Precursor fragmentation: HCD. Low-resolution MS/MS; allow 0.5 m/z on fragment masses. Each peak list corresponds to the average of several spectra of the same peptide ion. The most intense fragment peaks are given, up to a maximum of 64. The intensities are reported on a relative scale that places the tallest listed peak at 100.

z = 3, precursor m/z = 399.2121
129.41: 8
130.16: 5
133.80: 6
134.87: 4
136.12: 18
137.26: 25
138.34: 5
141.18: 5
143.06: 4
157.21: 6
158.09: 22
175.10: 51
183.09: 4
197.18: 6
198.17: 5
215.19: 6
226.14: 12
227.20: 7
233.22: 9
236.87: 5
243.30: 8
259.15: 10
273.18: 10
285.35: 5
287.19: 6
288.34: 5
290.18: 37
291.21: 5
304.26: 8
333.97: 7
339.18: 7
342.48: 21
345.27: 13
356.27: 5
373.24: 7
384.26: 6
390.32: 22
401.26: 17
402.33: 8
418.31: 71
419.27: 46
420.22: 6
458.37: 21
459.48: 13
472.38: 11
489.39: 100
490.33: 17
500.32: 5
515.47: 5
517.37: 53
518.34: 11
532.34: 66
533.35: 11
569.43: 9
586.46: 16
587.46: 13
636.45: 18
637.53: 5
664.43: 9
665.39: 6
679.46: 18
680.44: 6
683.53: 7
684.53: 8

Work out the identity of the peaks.
418.31: b(3), 532.34: y(4), 517.37: b(4), 175.10: y(1), 419.27: y(3), 290.18: y(2), 679.46: y(5), 401.26: y(3)-H2O or b(3)-NH3, 518.34: b(4) M+1, 533.35: y(4) M+1, 273.18: y(2)-NH3, 259.15: b(4)++, 664.43: b(5), 304.26: b(2), 420.22: y(3) M+1, 680.44: y(5) M+1, 287.19: b(2)-NH3, 157.21: y(1)-H2O, 500.32: b(4)-NH3

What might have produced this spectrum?
RFNVFLEDR
Confidence in the match: 99%

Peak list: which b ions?
b2, b3, b4 and b5.

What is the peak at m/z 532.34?
The peak at m/z 532.34 is y(4): the last 4 residues (LEDR), charge 1+.